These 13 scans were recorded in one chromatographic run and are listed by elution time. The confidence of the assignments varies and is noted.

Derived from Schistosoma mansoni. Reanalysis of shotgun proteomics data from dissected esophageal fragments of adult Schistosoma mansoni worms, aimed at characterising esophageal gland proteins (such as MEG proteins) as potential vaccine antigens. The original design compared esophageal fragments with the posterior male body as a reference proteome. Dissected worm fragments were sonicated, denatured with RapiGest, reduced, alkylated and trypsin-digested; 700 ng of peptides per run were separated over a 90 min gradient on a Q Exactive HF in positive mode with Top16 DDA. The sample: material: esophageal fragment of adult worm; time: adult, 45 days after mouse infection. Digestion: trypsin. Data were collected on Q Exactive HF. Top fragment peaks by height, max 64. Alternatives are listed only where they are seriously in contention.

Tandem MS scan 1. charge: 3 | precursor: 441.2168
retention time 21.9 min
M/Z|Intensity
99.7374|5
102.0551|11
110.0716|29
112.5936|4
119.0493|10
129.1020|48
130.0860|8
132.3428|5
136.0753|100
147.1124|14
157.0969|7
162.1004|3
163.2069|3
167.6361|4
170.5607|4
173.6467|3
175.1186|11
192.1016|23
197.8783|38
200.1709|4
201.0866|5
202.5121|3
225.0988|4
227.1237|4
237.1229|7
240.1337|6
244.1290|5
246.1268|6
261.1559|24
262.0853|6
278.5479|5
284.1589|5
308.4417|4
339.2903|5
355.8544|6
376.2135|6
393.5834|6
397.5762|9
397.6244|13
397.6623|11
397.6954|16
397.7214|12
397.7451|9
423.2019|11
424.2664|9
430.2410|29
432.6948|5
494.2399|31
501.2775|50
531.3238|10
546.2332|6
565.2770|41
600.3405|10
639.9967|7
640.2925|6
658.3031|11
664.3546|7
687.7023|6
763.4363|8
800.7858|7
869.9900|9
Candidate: EKAEAEVAAM(ox)TR [probable, 90%]
Peak annotations: 102.06 a1, 175.12 y1, 240.13 b2-18, 423.20 y3, 430.24 y4-64, 494.24 y4, 501.28 y5-64, 565.28 y5, 640.29 b6-18, 658.30 b6

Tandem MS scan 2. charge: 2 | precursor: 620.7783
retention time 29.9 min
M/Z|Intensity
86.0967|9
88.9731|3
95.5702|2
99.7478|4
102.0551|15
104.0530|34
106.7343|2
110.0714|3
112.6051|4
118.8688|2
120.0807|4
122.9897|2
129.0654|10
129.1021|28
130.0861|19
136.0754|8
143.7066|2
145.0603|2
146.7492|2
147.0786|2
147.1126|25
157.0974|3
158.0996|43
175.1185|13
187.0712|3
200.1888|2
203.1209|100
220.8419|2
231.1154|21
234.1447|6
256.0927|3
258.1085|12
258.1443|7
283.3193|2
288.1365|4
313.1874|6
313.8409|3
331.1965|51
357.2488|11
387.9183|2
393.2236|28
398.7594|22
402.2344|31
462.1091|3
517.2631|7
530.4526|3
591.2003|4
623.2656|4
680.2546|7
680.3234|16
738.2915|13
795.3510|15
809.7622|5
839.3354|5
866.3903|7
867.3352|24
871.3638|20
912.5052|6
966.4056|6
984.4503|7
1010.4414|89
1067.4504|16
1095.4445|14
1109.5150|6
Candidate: MVGSADYDAPSK [confident, 99%]
Peak annotations: 104.05 Imm-M, 129.10 y1-18, 130.09 y1-17, 136.08 Imm-Y, 145.06 int. GS, 147.11 y1, 157.10 int. VG, 187.07 int. AD, 203.12 a2, 231.12 b2, 234.14 y2, 288.14 b3, 313.19 y3-18, 331.20 y3, 402.23 y4, 517.26 y5, 680.32 y6, 795.35 y7, 866.39 y8, 1010.44 y10, 1109.52 y11

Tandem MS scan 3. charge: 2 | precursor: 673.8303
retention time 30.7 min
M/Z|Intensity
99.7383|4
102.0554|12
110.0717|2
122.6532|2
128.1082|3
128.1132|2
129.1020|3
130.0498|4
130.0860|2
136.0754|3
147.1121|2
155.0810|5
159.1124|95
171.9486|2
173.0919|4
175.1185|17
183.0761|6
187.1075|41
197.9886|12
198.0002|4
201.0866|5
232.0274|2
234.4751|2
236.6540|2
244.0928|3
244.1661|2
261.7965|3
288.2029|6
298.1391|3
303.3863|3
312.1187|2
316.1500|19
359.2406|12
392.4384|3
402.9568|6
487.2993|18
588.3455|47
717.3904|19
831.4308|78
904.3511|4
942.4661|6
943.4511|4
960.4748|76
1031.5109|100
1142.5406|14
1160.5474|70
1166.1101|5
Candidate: SVEAENETQALR [confident, 99%]
Peak annotations: 102.06 Imm-E, 159.11 a2, 173.09 int. EA-28, 175.12 y1, 183.08 int. EA-18, 187.11 b2, 201.09 int. EA, 244.09 int. EN, 288.20 y2, 298.14 b3-18, 316.15 b3, 359.24 y3, 487.30 y4, 588.35 y5, 717.39 y6, 831.43 y7, 942.47 y8-18, 943.45 y8-17, 960.47 y8, 1031.51 y9, 1142.54 y10-18, 1160.55 y10

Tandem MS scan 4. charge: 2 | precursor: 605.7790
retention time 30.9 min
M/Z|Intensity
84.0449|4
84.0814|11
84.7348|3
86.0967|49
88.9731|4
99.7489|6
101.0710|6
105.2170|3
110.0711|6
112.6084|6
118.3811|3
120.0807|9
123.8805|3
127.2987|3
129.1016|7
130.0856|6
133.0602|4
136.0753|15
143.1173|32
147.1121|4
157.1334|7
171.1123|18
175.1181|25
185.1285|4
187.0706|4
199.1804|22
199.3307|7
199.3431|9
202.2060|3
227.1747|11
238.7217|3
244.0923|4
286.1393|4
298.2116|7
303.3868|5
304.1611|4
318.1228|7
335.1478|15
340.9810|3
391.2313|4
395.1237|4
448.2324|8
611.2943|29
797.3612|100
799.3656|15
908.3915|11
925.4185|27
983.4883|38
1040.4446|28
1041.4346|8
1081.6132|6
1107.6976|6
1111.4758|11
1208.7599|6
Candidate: VADQGEYIC(cam)R [confident, 99%]
Peak annotations: 84.04 Imm-E-18, 86.10 Imm-L/I, 101.07 Imm-Q, 136.08 Imm-Y, 143.12 a2, 171.11 b2, 175.12 y1, 187.07 int. AD, 244.09 int. DQ, 286.14 b3, 318.12 y2-17, 335.15 y2, 448.23 y3, 611.29 y4, 797.36 y6, 908.39 y7-17, 925.42 y7, 1040.44 y8, 1111.48 y9

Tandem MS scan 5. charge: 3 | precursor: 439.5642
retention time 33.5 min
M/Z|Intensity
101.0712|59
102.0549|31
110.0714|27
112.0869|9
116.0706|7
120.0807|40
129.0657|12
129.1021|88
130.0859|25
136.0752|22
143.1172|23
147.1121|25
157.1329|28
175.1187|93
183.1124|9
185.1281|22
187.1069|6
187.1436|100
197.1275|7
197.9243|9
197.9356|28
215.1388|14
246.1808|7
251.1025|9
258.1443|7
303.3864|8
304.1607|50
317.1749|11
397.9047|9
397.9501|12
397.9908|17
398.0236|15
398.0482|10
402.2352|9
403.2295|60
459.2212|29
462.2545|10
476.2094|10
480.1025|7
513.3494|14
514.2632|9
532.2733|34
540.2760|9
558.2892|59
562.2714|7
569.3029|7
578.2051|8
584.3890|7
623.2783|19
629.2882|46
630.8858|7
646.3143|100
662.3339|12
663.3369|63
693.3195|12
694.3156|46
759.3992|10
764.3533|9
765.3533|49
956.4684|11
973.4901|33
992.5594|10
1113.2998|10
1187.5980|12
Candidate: GASKDVLNEVER [confident, 99%]
Peak annotations: 101.07 a2, 102.05 Imm-E, 112.09 Imm-R-17, 129.07 b2, 175.12 y1, 304.16 y2, 403.23 y3, 459.22 b5, 514.26 y4-18, 532.27 y4, 540.28 b6-18, 558.29 b6, 629.29 y5-17, 646.31 y5, 759.40 y6, 956.47 y8-17, 973.49 y8

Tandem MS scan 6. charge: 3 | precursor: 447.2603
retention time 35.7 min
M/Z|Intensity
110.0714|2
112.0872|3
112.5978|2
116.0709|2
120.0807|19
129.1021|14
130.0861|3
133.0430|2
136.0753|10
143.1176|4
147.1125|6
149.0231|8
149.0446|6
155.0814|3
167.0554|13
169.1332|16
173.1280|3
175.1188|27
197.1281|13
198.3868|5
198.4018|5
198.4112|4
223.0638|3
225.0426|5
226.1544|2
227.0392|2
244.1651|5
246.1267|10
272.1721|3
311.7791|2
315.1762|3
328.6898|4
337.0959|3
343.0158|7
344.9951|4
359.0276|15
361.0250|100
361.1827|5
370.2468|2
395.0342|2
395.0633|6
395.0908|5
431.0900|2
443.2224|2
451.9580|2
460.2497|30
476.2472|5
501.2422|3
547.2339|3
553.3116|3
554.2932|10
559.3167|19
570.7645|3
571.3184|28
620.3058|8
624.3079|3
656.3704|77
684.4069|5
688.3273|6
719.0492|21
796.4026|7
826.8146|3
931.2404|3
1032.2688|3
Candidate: KAISNGIPVVADR [confident, 99%]
Peak annotations: 112.09 Imm-R-17, 175.12 y1, 328.69 y6^2, 361.18 y3, 443.22 y4-17, 460.25 y4, 553.31 b6-18, 554.29 b6-17, 559.32 y5, 571.32 b6, 656.37 y6, 684.41 b7

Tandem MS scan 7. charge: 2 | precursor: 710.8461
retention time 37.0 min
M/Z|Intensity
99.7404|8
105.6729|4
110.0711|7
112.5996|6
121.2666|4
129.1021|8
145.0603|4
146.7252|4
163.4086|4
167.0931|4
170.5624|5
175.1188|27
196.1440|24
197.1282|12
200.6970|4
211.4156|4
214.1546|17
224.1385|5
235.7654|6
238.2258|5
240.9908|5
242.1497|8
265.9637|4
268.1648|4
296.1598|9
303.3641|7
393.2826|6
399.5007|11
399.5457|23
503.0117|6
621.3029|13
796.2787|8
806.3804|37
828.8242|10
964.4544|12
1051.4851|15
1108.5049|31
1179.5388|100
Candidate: QLAGSGTGQSLMDR [confident, 99%]
Peak annotations: 145.06 int. GS, 175.12 y1, 214.15 a2, 224.14 b2-18, 242.15 b2, 296.16 b3-17, 621.30 y5, 806.38 y7, 964.45 y9, 1051.49 y10, 1108.50 y11, 1179.54 y12

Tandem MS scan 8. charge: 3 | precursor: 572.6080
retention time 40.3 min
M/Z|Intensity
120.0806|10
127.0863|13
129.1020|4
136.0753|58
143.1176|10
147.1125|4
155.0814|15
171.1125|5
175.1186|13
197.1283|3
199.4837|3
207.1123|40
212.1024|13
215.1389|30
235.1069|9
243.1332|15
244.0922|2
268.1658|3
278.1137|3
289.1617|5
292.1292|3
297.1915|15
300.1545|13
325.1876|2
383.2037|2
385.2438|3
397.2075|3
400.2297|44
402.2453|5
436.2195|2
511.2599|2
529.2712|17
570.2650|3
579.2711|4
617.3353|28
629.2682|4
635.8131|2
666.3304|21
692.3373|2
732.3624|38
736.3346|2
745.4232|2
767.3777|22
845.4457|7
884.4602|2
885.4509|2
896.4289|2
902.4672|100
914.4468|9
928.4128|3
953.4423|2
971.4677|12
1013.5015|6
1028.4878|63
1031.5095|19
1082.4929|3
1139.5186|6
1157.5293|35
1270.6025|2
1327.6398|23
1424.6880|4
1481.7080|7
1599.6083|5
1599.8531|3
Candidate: AYGPGLEGGFTHEPQR [confident, 99%]
Peak annotations: 120.08 Imm-F, 127.09 int. GP-28, 136.08 Imm-Y, 143.12 int. GL-28, 155.08 int. GP, 171.11 int. GL, 175.12 y1, 207.11 a2, 212.10 int. GPG, 235.11 b2, 244.09 int. EGG, 268.17 int. PGL, 292.13 b3, 325.19 int. GPGL, 383.20 y3-17, 397.21 int. PGLE, 400.23 y3, 511.26 y4-18, 529.27 y4, 570.27 y10-18^2, 579.27 y10^2, 635.81 y11^2, 666.33 y5, 767.38 y6, 896.43 y7-18, 914.45 y7, 971.47 y8, 1028.49 y9, 1139.52 y10-18, 1157.53 y10, 1327.64 y12, 1424.69 y13, 1481.71 y14
Probably mixed in: LEGLDSQLNR (2+), giving 243.13 b2, 289.16 y2, 300.15 b3, 402.25 y3, 617.34 y5, 732.36 y6, 845.45 y7, 902.47 y8, 1031.51 y9

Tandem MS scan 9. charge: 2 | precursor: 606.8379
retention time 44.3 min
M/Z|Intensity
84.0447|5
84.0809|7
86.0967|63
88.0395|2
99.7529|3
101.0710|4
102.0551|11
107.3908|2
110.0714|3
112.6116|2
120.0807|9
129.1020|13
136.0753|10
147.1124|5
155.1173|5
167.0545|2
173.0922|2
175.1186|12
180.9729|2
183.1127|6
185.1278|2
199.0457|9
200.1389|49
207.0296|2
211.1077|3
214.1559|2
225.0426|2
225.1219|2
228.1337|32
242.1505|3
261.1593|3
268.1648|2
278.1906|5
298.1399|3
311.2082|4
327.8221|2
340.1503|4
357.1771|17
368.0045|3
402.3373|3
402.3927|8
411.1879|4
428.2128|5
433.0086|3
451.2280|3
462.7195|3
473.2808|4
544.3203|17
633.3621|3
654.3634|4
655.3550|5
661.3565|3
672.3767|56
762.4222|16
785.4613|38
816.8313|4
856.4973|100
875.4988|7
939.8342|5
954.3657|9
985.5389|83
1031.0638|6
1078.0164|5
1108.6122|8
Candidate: NLEAIQANIAR [confident, 99%]
Peak annotations: 84.04 Imm-E-18, 86.10 Imm-L/I, 101.07 Imm-Q, 102.06 Imm-E, 175.12 y1, 185.13 int. AI, 200.14 a2, 211.11 b2-17, 214.16 int. IQ-28, 228.13 b2, 242.15 int. IQ, 340.15 b3-17, 357.18 b3, 411.19 b4-17, 428.21 b4, 473.28 y4, 544.32 y5, 655.36 y6-17, 672.38 y6, 785.46 y7, 856.50 y8, 985.54 y9

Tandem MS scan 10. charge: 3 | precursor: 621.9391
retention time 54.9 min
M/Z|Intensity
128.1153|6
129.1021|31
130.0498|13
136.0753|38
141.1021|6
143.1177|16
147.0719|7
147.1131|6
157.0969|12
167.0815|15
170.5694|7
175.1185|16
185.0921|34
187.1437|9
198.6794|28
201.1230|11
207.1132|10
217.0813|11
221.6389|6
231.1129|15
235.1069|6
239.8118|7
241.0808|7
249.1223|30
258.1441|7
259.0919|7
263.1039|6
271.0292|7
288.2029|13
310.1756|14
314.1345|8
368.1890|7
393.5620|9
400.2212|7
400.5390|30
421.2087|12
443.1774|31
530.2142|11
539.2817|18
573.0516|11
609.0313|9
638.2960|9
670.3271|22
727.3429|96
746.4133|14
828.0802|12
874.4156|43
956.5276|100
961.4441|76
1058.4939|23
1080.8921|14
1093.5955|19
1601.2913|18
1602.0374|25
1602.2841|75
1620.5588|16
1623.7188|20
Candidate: EFSPSEEPSFGMTQYK [confident, 99%]
Peak annotations: 129.10 y1-18, 136.08 Imm-Y, 147.11 y1, 249.12 a2, 310.18 y2, 314.13 int. PSE, 421.21 y3-17, 443.18 int. PSEE, 539.28 y4, 670.33 y5, 727.34 y6, 874.42 y7, 961.44 y8, 1058.49 y9

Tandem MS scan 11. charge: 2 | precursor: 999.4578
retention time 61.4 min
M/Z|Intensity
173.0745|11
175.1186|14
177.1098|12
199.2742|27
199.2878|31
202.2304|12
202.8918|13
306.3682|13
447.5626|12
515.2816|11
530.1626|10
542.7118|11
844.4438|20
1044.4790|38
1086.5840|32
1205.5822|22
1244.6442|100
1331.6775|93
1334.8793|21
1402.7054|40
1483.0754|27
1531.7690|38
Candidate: TSMM(ox)EASGTLEEQLEGIR [likely, 65%]; or TSM(ox)MEASGTLEEQLEGIR [unlikely, 20%]
Peak annotations (first sequence): 175.12 y1, 844.44 y7, 1086.58 y9, 1244.64 y11, 1331.68 y12, 1402.71 y13, 1531.77 y14

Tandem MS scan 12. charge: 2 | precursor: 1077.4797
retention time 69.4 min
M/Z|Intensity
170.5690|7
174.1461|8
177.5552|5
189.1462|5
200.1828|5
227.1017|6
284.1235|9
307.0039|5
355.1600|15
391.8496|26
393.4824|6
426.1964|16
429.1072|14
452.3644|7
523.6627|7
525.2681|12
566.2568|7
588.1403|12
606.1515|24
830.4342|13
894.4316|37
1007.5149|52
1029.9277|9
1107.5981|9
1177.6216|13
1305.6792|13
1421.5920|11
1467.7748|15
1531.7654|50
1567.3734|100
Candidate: C(cam)DDMTPEGAAVISLQM(ox)GTNK [probable, 90%]
Peak annotations: 284.12 int. PEG, 355.16 int. PEGA, 426.20 int. PEGAA, 525.27 int. PEGAAV, 566.26 y5, 830.43 y8-64, 894.43 y8, 1007.51 y9, 1177.62 y11, 1305.68 y13, 1467.77 y15-64, 1531.77 y15

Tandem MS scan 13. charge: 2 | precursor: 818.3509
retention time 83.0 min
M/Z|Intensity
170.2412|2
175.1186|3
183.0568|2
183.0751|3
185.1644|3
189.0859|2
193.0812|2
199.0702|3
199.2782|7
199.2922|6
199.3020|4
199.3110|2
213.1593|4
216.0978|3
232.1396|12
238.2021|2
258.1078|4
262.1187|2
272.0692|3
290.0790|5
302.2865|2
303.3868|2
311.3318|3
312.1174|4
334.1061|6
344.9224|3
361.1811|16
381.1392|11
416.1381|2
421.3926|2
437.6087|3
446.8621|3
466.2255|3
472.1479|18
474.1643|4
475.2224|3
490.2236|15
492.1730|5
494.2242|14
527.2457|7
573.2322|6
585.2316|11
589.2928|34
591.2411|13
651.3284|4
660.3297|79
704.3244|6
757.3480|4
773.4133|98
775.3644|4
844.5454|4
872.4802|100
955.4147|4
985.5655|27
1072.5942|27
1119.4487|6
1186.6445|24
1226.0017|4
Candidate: (pyro)-QAEC(cam)LLQEC(cam)LNTSS [probable, 90%]
Peak annotations: 183.08 b2, 193.08 y2, 312.12 b3, 472.15 b4, 585.23 b5, 955.41 b8
Probably mixed in: SAADM(ox)VLADDNFNSIVLAVEEGR (3+), giving 175.12 y1, 232.14 y2, 361.18 y3, 490.22 y4, 492.17 b5, 589.29 y5, 591.24 b6, 660.33 y6, 704.32 b7, 773.41 y7, 775.36 b8, 872.48 y8, 985.57 y9, 1072.59 y10, 1186.64 y11